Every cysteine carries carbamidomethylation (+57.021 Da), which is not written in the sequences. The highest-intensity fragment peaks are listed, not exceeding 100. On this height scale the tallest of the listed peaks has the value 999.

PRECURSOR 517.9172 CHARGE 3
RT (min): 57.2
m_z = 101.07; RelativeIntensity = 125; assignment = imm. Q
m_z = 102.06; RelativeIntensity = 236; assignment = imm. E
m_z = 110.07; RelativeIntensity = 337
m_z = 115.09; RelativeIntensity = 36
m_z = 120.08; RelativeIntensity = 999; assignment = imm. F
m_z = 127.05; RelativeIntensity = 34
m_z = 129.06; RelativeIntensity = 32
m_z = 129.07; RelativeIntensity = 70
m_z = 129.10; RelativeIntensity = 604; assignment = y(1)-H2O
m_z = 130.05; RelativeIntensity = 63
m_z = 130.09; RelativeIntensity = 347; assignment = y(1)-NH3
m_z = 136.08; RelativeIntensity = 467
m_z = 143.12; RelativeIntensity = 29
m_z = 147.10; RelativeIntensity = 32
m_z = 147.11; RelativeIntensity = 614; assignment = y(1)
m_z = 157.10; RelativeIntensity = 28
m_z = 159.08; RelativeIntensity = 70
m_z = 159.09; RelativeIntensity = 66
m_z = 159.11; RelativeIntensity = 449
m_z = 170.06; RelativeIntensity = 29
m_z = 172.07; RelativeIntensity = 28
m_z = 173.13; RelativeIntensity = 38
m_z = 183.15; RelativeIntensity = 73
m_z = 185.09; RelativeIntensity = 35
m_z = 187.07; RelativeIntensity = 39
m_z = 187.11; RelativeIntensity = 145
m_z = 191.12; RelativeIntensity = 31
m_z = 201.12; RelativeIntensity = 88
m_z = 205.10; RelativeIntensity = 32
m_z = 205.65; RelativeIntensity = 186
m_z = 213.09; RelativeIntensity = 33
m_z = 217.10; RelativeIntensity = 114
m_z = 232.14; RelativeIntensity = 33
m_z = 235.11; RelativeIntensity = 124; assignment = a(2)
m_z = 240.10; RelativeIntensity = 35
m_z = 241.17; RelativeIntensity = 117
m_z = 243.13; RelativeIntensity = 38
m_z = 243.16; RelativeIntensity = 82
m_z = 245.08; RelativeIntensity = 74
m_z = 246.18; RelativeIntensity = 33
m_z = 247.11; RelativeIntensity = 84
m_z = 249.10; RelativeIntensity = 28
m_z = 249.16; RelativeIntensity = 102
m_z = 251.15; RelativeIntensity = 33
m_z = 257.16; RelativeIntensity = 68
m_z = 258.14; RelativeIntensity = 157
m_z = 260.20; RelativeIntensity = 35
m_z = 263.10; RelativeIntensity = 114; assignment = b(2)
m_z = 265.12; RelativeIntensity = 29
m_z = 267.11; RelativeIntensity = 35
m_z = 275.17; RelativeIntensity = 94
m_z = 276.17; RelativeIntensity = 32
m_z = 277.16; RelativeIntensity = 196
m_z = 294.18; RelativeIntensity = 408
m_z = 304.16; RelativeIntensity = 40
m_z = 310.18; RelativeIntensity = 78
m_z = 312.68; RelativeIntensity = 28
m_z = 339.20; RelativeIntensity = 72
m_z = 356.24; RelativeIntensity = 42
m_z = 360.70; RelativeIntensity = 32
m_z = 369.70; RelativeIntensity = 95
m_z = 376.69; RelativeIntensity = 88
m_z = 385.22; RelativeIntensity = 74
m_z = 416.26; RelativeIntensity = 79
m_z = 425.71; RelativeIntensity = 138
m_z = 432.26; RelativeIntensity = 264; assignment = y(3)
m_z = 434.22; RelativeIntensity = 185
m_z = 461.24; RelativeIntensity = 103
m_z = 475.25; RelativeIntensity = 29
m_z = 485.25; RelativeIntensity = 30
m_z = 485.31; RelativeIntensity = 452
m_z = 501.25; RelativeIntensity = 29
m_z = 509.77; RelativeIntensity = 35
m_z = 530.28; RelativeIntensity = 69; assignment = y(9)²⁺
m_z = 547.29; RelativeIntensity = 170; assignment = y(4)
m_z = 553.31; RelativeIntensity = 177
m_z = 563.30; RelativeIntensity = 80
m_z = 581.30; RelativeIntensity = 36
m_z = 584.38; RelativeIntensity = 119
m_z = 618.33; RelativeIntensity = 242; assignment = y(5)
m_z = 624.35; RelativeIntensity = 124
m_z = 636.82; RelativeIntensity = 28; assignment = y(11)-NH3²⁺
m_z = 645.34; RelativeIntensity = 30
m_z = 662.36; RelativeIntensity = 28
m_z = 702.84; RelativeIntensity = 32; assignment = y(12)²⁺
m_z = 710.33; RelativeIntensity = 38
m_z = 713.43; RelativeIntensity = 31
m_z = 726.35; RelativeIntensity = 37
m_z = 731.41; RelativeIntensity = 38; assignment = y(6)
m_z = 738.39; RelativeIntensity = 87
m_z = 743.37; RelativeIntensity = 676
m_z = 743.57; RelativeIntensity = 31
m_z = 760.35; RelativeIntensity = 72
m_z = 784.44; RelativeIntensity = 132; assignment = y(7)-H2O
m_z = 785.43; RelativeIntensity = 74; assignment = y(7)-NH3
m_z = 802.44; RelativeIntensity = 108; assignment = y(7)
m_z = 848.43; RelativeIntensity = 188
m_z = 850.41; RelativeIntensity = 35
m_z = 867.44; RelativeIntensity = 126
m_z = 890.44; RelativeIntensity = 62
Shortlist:
  FDETEQALAN(deam)ERK	very strong, 99%
Modified residues: deamidation on N10 | Chemical formula: C65H102N18O26 | Precursor mass error: +5.5 ppm | Explained intensity: 35% | Bond coverage: 9 of 12 | Organism: Homo sapiens | Measured neutral mass: 1550.730 Da

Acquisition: The sample was obtained from Homo sapiens. Recorded for this sample: method: Q Exactive, LC-MS/MS. Proteins were subjected to digestion with trypsin. Peptide fragmentation: HCD.